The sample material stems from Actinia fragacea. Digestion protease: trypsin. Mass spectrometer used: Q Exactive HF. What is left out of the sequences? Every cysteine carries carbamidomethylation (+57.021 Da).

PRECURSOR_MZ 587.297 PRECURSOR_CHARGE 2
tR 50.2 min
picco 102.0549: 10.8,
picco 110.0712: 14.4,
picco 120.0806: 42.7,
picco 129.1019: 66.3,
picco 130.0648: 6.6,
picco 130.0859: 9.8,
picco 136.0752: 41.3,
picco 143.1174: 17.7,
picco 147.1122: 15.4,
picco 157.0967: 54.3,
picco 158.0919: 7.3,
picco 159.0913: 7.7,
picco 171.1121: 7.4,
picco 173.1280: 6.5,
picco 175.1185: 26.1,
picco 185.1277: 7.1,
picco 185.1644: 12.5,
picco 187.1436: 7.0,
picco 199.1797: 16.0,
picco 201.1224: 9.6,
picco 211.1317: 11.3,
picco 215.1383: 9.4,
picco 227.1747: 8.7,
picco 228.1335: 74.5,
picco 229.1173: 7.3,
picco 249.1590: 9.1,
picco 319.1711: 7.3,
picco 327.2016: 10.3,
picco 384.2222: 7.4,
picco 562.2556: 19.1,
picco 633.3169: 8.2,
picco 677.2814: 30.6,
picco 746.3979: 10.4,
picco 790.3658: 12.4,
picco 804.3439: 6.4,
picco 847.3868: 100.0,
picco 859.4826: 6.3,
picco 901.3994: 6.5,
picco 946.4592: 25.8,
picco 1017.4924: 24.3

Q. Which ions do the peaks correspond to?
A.
ion	m/z
imm E	102.0549
a1	129.1019
int. AV-CO	143.1174
b1	157.0967
y1-NH3	158.0919
int. AV	171.1121
y1	175.1185
int. ID-CO	201.1224
b2	228.1335
int. ID	229.1173
y3	319.1711
b3	327.2016
b4	384.2222
y5	562.2556
y6	677.2814
y7	790.3658
y8	847.3868
y9	946.4592
y10	1017.4924

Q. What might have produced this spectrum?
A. [+43.0058]-IAVGIDNESGR, probability 90%

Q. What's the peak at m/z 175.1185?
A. The ion at m/z 175.1185 is y1, corresponding to the last residue (R), charge 1+.

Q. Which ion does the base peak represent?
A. m/z 847.3868 is y8: the last 8 residues (GIDNESGR), charge 1+.

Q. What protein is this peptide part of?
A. DELTA-actitoxin-Afr1e (A0A515MEM9), residues 33 to 43.